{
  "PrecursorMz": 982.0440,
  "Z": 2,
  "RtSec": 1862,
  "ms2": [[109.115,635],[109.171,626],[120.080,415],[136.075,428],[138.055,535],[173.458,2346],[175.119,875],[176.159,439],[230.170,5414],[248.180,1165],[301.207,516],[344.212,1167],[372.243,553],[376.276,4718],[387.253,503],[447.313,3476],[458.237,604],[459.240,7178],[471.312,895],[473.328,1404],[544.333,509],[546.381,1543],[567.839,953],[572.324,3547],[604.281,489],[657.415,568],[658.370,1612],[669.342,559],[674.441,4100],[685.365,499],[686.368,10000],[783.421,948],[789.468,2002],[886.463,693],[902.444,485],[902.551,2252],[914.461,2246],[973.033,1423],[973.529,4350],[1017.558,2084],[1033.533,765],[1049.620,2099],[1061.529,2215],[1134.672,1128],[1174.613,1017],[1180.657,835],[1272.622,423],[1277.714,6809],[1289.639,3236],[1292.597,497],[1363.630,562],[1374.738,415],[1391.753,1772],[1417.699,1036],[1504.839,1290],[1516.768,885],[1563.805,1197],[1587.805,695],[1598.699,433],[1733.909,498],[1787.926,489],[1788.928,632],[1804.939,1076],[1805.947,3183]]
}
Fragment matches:
ion	m/z
y1 +K(tmt)	376.276
y2 +A	447.313
y3 +V	546.381
y4 +Q	674.441
y5 +D	789.468
y6 +L	902.551
y7 +F	1049.620
y8 +M	1180.657
y9 +P	1277.714
y10 +N	1391.753
y11 +L	1504.839
b1 +(tmt)-N	344.212
b2 +D	459.240
b3 +L	572.324
b4 +N	686.368
b5 +P	783.421
b6 +M	914.461
b7 +F	1061.529
b8 +L	1174.613
b9 +D	1289.639
b10 +Q	1417.699
b11 +V	1516.768
b12 +A	1587.805
y4-NH3	657.415
y10-NH3	1374.738
b4-NH3	669.342
b9-NH3	1272.622
a3	544.333
a4	658.370
a6	886.463
a7	1033.533
precursor-H2O²⁺	973.033
precursor-NH3²⁺	973.529
internal PMFLD	604.281
imm. F	120.080
tag ion	230.170
Candidate: (tmt)-NDLNPMFLDQVAK(tmt) - 99%
PTMs: a TMT 6/10/11-plex tag on the N-terminus and a TMT 6/10/11-plex tag on K13; Molecular formula: C82[13C]8H145N19[15N]2O25S; Monoisotopic mass: 1962.0650 Da; Precursor error: +4.3 ppm; Matched intensity: 77%; Protein: Phospholipase A-2-activating protein (PLAA, Q9Y263); Location: 437-449; Taxon: Homo sapiens; Neutral mass: 1962.073 Da

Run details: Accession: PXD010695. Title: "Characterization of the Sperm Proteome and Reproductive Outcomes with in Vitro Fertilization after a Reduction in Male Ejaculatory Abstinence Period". Species: Homo sapiens. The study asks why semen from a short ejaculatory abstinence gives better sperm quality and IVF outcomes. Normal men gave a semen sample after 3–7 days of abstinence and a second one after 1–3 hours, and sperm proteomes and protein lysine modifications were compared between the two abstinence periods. Sample conditions: material: sperm from semen; clinical group: normal. For digestion, trypsin was used. Mass spectrometer: Orbitrap Fusion. Fragmentation method: HCD.